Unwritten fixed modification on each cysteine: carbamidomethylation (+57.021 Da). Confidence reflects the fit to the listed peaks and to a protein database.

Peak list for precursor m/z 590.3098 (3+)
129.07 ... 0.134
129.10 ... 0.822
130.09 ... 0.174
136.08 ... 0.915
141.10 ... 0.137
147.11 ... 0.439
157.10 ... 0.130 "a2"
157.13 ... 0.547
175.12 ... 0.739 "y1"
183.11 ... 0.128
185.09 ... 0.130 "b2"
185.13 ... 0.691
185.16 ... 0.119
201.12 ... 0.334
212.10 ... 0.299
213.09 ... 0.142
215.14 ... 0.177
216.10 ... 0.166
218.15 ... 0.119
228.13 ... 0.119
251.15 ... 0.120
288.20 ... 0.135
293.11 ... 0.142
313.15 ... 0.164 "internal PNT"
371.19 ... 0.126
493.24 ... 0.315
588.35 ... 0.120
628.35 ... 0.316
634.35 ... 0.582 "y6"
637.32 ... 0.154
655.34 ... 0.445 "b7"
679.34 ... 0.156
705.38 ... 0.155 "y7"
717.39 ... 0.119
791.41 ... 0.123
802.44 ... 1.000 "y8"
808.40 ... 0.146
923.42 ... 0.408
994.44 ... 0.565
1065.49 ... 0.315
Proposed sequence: SPSLGNVPNTPASTISAR
Probability: 90%
Modifications: none | Formula: C74H125N23O27 | Theoretical neutral mass: 1767.9115 Da | Mass error: -2.2 ppm | Share of listed intensity explained: 28% | Observed mass: 1767.908 Da | Residues the ladder does not order: S1-P2, S3-V7, P8-T10, S13-A17

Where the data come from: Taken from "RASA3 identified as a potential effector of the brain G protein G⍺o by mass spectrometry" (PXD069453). The sample is from Mus musculus. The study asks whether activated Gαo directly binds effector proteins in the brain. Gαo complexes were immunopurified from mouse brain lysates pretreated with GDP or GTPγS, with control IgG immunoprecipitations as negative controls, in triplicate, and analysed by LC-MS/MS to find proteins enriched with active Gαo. Sample details: material: whole brain lysate immunoprecipitate; treatment: anti-Gαo IP, GDP; dose: 100 µM nucleotide; extract: gel plug in-gel tryptic digest. The proteins underwent trypsin digestion. The instrument in this experiment was Q Exactive Plus; ions were fragmented by HCD.